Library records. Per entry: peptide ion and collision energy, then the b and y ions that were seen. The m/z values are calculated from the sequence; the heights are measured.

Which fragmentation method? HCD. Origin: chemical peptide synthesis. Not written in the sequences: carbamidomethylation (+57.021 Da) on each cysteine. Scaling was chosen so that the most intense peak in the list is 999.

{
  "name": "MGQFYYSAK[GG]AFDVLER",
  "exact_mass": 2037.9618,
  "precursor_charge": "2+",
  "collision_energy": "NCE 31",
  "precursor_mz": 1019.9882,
  "mass": [175.119, 189.069, 304.162, 317.128, 417.246, 464.196, 516.314, 546.296, 625.330, 627.260, 631.341, 706.862, 762.335, 778.409, 788.394, 790.323, 849.446, 861.928, 877.355, 948.392, 954.468, 1091.584, 1162.621, 1190.530, 1249.654, 1412.717, 1575.780, 1722.849],
  "intensity": [240, 60, 110, 739, 210, 260, 430, 20, 40, 180, 190, 70, 50, 310, 60, 110, 749, 80, 40, 30, 50, 500, 430, 50, 999, 809, 320, 70],
  "annotation": ["y1", "b2", "y2", "b3", "y3", "b4", "y4", "y8²⁺", "y10²⁺", "b5", "y5", "y11²⁺", "b12²⁺", "y6", "y12²⁺", "b6", "y7", "y13²⁺", "b7", "b8", "y15²⁺", "y8", "y9", "b9", "y10", "y11", "y12", "y13"]
}

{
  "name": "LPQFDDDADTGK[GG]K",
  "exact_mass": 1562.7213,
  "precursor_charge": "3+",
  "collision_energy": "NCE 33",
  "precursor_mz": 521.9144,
  "mass": [147.113, 195.129, 211.144, 274.164, 331.677, 339.203, 389.251, 446.272, 486.271, 547.320, 601.298, 662.347, 716.325, 733.384, 831.352, 848.411, 902.389, 963.438, 1017.416, 1078.465],
  "intensity": [50, 20, 140, 40, 20, 130, 460, 400, 120, 490, 180, 420, 360, 70, 999, 20, 120, 20, 190, 20],
  "annotation": ["y1", "y2²⁺", "b2", "y4²⁺", "y5²⁺", "b3", "y2", "y3", "b4", "y4", "b5", "y5", "b6", "y6", "b7", "y7", "b8", "y8", "b9", "y9"]
}

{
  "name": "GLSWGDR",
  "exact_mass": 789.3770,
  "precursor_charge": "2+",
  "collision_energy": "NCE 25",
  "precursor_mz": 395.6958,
  "mass": [171.113, 175.119, 258.145, 267.127, 310.643, 347.167, 533.247, 620.279],
  "intensity": [250, 70, 60, 20, 120, 430, 310, 999],
  "annotation": ["b2", "y1", "b3", "y4²⁺", "y5²⁺", "y3", "y4", "y5"]
}

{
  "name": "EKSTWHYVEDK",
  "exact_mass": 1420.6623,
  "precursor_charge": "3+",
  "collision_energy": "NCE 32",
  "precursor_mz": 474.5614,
  "mass": [147.113, 173.092, 258.145, 262.140, 327.161, 345.177, 385.185, 391.182, 395.690, 466.717, 488.730, 490.251, 516.251, 539.254, 582.770, 632.304, 638.286, 646.817, 653.314, 769.363, 790.373, 932.426, 976.452, 1077.500, 1164.532],
  "intensity": [599, 50, 50, 999, 160, 50, 30, 320, 420, 20, 300, 500, 20, 170, 649, 20, 40, 40, 789, 40, 360, 20, 100, 20, 10],
  "annotation": ["y1", "b3²⁺", "b2", "y2", "y5²⁺", "b3", "b6²⁺", "y3", "y6²⁺", "b7²⁺", "y7²⁺", "y4", "b8²⁺", "y8²⁺", "y9²⁺", "b5", "b10²⁺", "y10²⁺", "y5", "b6", "y6", "b7", "y7", "y8", "y9"]
}

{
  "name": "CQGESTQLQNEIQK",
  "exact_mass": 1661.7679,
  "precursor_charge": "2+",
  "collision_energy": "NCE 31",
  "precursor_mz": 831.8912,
  "mass": [147.113, 275.171, 289.096, 346.118, 388.255, 475.161, 517.298, 562.193, 631.341, 751.876, 759.400, 791.299, 872.484, 904.383, 1000.542, 1032.442, 1101.590, 1188.622, 1275.527, 1317.664, 1374.686],
  "intensity": [210, 300, 999, 380, 210, 380, 160, 80, 460, 20, 519, 70, 589, 80, 350, 60, 430, 779, 70, 150, 949],
  "annotation": ["y1", "y2", "b2", "b3", "y3", "b4", "y4", "b5", "y5", "y13²⁺", "y6", "b7", "y7", "b8", "y8", "b9", "y9", "y10", "b11", "y11", "y12"]
}

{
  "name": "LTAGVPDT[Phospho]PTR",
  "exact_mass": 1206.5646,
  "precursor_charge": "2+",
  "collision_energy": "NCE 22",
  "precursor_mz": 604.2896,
  "mass": [175.119, 215.139, 343.198, 383.660, 442.266, 497.224, 547.748, 554.233, 766.313, 865.382, 922.403, 993.440],
  "intensity": [10, 80, 80, 30, 380, 50, 20, 20, 999, 30, 70, 140],
  "annotation": ["y1", "b2", "b4", "y6²⁺", "b5", "y9²⁺", "y10²⁺", "y4", "y6", "y7", "y8", "y9"]
}

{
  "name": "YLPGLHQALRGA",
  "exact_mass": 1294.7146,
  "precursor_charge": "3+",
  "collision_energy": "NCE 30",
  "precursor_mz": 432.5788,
  "mass": [277.155, 303.178, 341.190, 376.712, 405.219, 416.262, 433.254, 461.764, 487.299, 510.291, 566.833, 615.357, 752.416, 865.500, 922.522],
  "intensity": [70, 30, 20, 260, 80, 70, 120, 170, 160, 999, 20, 270, 140, 30, 40],
  "annotation": ["b2", "y3", "b6²⁺", "y7²⁺", "b7²⁺", "y4", "y8²⁺", "y9²⁺", "y5", "y10²⁺", "y11²⁺", "y6", "y7", "y8", "y9"]
}

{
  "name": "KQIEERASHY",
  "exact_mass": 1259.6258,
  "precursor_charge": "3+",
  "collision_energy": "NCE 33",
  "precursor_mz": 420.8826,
  "mass": [182.081, 257.161, 317.159, 319.140, 370.245, 381.680, 406.172, 446.201, 471.754, 502.743, 540.283, 566.773, 633.310, 762.353, 891.396, 942.500, 1004.480],
  "intensity": [888, 83, 83, 416, 55, 500, 139, 222, 194, 804, 222, 333, 139, 305, 999, 83, 139],
  "annotation": ["y1", "b2", "y5²⁺", "y2", "b3", "y6²⁺", "y3", "y7²⁺", "b8²⁺", "y8²⁺", "b9²⁺", "y9²⁺", "y5", "y6", "y7", "b8", "y8"]
}

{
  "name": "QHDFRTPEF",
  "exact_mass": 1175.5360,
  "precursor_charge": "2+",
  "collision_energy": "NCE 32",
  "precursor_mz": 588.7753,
  "mass": [166.086, 266.125, 295.129, 381.152, 392.182, 393.188, 493.229, 506.236, 524.746, 649.330, 684.321, 796.399, 911.426, 1048.485],
  "intensity": [230, 70, 20, 30, 180, 30, 50, 170, 290, 170, 20, 539, 999, 40],
  "annotation": ["y1", "b2", "y2", "b3", "y3", "b6²⁺", "y4", "b8²⁺", "y8²⁺", "y5", "b5", "y6", "y7", "y8"]
}

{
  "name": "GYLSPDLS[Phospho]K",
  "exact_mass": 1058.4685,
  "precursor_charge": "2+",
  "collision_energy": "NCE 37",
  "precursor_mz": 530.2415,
  "mass": [147.113, 221.092, 314.111, 334.176, 421.208, 542.222, 639.275, 726.307, 839.391],
  "intensity": [330, 999, 160, 200, 90, 40, 350, 280, 80],
  "annotation": ["y1", "b2", "y2", "b3", "b4", "y4", "y5", "y6", "y7"]
}

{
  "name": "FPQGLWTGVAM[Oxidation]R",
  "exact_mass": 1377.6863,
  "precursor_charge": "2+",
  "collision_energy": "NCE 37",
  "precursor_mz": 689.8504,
  "mass": [175.119, 245.128, 322.154, 373.187, 393.191, 430.208, 492.260, 543.293, 549.281, 616.316, 650.329, 729.372, 836.408, 949.492, 986.509, 1006.514, 1134.572],
  "intensity": [749, 785, 107, 321, 214, 571, 107, 214, 642, 214, 928, 107, 999, 178, 36, 856, 357],
  "annotation": ["y1", "b2", "y2", "b3", "y3", "b4", "y4", "b5", "y5", "y11²⁺", "y6", "b6", "y7", "y8", "b9", "y9", "y10"]
}

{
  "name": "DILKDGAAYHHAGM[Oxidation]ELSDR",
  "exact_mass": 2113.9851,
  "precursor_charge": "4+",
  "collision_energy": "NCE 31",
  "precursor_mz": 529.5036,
  "mass": [175.119, 189.093, 229.118, 245.635, 290.146, 342.202, 377.178, 383.674, 444.531, 447.703, 450.558, 468.210, 490.262, 499.570, 516.232, 542.584, 542.775, 584.762, 591.937, 611.304, 619.305, 629.632, 642.346, 646.823, 666.294, 667.327, 675.333, 701.812, 713.383, 748.851, 765.841, 766.340, 784.420, 813.372, 823.361, 894.399, 1031.458, 1084.542],
  "intensity": [320, 20, 340, 30, 80, 60, 999, 20, 30, 30, 120, 50, 370, 210, 180, 220, 30, 170, 170, 170, 270, 360, 70, 60, 150, 60, 290, 130, 110, 140, 120, 80, 70, 260, 410, 100, 50, 30],
  "annotation": ["y1", "y3²⁺", "b2", "y4²⁺", "y2", "b3", "y3", "y6²⁺", "y11³⁺", "y8²⁺", "b13³⁺", "y12³⁺", "y4", "b14³⁺", "y9²⁺", "b15³⁺", "b10²⁺", "y10²⁺", "y16³⁺", "b11²⁺", "y5", "y17³⁺", "b6", "b12²⁺", "y11²⁺", "y18³⁺", "b13²⁺", "y12²⁺", "b7", "b14²⁺", "y14²⁺", "y6", "b8", "b15²⁺", "y7", "y8", "y9", "b10"]
}

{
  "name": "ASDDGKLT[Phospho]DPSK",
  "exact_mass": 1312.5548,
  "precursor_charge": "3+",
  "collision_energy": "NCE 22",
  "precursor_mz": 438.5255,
  "mass": [147.113, 159.076, 274.103, 331.198, 446.225, 463.223, 520.737, 578.250, 621.766, 627.239, 740.323],
  "intensity": [40, 280, 20, 260, 60, 160, 260, 999, 819, 50, 30],
  "annotation": ["y1", "b2", "b3", "y3", "y4", "y8²⁺", "y9²⁺", "y10²⁺", "y11²⁺", "y5", "y6"]
}